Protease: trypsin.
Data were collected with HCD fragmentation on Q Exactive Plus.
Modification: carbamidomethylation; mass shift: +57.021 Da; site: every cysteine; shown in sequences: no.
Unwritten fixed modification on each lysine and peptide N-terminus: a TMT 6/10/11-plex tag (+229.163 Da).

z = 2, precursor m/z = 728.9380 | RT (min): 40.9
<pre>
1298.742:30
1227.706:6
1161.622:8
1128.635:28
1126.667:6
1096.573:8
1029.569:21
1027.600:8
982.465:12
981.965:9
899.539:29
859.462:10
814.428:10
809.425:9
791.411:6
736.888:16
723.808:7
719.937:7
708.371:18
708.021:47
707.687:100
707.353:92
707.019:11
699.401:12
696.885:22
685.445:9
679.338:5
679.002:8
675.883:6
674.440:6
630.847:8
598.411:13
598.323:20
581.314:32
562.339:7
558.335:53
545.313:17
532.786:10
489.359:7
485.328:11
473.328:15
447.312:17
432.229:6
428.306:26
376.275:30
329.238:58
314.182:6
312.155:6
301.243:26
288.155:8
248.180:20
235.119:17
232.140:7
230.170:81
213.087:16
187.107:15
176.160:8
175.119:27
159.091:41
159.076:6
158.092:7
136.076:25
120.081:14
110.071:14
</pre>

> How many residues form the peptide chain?
12 residues in total.

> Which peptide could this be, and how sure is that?
1. VVGLSVDQVVGR	very strong

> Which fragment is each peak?
230.170 [cleaved tag] | 329.238 [b1+] | 558.335 [y5+] | 899.539 [b7+] | 1128.635 [y11+] | 175.119 [y1+] | 301.243 [a1+] | 428.306 [b2+] | 1029.569 [y10+] | 598.411 [b4+] | 485.328 [b3+] | 859.462 [y8+] | 685.445 [b5+] | 1027.600 [b8+] | 232.140 [y2+] | 158.092 [y1-NH3+] | 719.937 [prec-H2O++] | 314.182 [y3-NH3+] | 1126.667 [b9+]

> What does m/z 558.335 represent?
The peak at m/z 558.335 is the ion y5+, which here means the last 5 residues (QVVGR), charge 1+.

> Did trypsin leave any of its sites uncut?
No missed sites.